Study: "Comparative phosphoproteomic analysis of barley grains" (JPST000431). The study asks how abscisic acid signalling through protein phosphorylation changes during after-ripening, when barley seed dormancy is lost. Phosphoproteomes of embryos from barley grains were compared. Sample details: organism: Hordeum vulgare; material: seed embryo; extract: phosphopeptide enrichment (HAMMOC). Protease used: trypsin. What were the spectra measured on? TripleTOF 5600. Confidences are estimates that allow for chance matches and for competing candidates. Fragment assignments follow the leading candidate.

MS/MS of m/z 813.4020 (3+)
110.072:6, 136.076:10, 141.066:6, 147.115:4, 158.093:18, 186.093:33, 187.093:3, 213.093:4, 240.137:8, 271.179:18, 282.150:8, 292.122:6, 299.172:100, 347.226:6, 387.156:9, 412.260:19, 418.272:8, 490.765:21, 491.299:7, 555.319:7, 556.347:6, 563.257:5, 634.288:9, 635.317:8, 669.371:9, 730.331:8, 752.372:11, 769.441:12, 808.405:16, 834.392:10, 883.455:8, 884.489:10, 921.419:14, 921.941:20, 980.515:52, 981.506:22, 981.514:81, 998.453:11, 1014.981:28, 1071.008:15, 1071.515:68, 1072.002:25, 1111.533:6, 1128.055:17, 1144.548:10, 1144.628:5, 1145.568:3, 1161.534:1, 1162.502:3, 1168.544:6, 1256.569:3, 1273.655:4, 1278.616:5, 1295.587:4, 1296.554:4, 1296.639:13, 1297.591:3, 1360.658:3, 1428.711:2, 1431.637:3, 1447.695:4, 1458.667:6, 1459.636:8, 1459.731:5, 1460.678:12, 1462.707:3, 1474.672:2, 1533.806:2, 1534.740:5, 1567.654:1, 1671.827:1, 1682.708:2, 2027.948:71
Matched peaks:
y1 +K	147.115
y3 +TV	347.226
y4 +A	418.272
y5 +H	555.319
y6 +N	669.371
y8 +DV	883.455
y9 +P	980.515
y9++	490.765
b3 +NAI	299.172
b4 +I	412.260
b12	1295.587
b13 +Y	1458.667
b3-NH3	282.150
b7-NH3	752.372
a2	158.093
a3	271.179
int(PDVNH)	563.257
imm. H	110.072
imm. Y	136.076
Suggested sequence: NAIIWGNHSSSQYPDVNHATVK 0.90
Modified residues: none
Precursor mass error: +2.7 ppm
Explained intensity: 33%
Bond coverage: 10 of 21
Observed mass: 2437.184 Da